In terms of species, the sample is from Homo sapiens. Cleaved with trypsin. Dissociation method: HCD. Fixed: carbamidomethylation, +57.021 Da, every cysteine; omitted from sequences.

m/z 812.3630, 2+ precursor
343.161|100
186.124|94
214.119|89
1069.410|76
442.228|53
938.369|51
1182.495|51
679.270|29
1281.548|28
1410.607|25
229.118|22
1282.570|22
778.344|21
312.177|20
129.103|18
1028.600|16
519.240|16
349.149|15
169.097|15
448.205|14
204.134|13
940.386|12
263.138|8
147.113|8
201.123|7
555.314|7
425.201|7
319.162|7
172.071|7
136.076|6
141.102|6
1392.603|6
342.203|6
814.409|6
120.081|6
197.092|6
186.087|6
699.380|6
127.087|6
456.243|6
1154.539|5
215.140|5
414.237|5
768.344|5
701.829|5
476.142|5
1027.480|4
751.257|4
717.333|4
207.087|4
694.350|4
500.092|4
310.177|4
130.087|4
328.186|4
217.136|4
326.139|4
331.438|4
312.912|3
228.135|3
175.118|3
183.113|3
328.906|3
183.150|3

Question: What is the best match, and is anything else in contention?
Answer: NVEVIMCVCAEDGK, 0.99

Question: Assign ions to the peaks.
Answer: 129.103 y1-18, 130.087 y1-17, 147.113 y1, 186.124 a2, 197.092 b2-17, 201.123 int(VE-28), 204.134 y2, 214.119 b2, 229.118 int(VE), 310.177 int(VEV-18), 319.162 y3, 328.186 int(VEV), 342.203 int(EVI), 343.161 b3, 414.237 a4, 425.201 b4-17, 442.228 b4, 448.205 y4, 476.142 int(CAED), 519.240 y5, 555.314 b5, 679.270 y6, 778.344 y7, 938.369 y8, 1069.410 y9, 1182.495 y10, 1392.603 y12-18, 1410.607 y12

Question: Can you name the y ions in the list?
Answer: y1, y2, y3, y4, y5, y6, y7, y8, y9, y10 and y12.

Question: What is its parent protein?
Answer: Dedicator of cytokinesis protein 2 (DOCK2, Q92608), residues 445 to 458.

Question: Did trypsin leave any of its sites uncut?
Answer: None present.